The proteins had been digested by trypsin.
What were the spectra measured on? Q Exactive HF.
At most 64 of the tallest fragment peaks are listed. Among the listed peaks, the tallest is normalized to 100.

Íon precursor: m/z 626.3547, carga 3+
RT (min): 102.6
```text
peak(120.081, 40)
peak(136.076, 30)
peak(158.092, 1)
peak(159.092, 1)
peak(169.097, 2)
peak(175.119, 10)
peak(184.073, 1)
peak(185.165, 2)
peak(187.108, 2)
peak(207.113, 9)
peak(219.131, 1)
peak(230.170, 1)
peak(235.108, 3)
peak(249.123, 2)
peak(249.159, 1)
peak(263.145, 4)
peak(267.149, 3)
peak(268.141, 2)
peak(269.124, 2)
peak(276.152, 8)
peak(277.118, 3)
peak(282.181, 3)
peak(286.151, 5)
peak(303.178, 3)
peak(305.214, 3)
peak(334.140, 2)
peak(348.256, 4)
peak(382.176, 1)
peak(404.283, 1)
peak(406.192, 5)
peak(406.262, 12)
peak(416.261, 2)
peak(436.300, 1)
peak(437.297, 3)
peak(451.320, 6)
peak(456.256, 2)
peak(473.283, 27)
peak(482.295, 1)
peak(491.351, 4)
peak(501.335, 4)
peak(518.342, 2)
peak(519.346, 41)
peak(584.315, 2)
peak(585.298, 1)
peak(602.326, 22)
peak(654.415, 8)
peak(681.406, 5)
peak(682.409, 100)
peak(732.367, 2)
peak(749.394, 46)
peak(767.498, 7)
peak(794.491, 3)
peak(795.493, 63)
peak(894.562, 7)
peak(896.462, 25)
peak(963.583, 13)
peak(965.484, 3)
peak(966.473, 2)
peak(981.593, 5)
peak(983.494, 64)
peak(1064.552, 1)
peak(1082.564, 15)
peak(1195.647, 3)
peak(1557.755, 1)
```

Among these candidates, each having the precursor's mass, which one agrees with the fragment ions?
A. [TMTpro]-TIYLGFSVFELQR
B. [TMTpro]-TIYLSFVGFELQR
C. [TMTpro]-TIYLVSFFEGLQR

C fits best.

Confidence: very high
Assignments: 120.08 imm(F), 136.08 imm(Y), 158.09 y1-17, 169.10 int(VS-18), 175.12 y1, 187.11 int(VS), 207.11 int(SF-28), 235.11 int(SF), 249.12 int(FE-28), 277.12 int(FE), 286.15 y2-17, 303.18 y2, 305.21 intact tag, 334.14 int(FEG), 382.18 int(SFF), 406.26 b1, 416.26 y3, 456.26 y4-17, 473.28 y4, 491.35 a2, 501.34 b2-18, 519.35 b2, 584.32 y5-18, 585.30 y5-17, 602.33 y5, 654.42 a3, 682.41 b3, 732.37 y6-17, 749.39 y6, 767.50 a4, 795.49 b4, 894.56 b5, 896.46 y7, 963.58 b6-18, 965.48 y8-18, 966.47 y8-17, 981.59 b6, 983.49 y8, 1064.55 y9-18, 1082.56 y9, 1195.65 y10